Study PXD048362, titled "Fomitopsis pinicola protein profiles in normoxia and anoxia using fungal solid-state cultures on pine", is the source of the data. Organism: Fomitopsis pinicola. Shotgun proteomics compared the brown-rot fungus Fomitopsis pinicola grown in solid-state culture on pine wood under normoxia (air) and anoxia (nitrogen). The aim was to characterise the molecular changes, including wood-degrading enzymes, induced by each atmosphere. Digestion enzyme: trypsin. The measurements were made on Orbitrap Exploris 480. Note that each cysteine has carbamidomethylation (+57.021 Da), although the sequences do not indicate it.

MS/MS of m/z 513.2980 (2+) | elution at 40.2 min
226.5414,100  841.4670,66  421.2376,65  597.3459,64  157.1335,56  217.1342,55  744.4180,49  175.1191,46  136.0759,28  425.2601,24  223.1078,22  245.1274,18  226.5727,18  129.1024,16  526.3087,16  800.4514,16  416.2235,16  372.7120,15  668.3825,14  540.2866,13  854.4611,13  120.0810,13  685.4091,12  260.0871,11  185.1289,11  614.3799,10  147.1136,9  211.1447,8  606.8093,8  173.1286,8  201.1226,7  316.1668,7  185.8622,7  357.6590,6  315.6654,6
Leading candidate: ALPFATHLR
Conf.: very high
Alternatives: -
PTMs: none
Theoretical neutral mass: 1024.5818 Da
Share of listed intensity explained: 60%
Bond coverage: 6 of 8
Protein match: Peptidase A1 domain-containing protein (FOMPIDRAFT_60461, S8FDJ0)
Protein positions: 9-17
Measured neutral mass: 1024.581 Da
Labelled peaks:
mz,ion
120.0810,Imm-F
157.1335,a2
175.1191,y1
185.1289,b2
211.1447,internal LP
217.1342,internal PF-CO
245.1274,internal PF
316.1668,internal PFA
372.7120,y6^2
421.2376,y7^2
425.2601,y3
526.3087,y4
597.3459,y5
744.4180,y6
841.4670,y7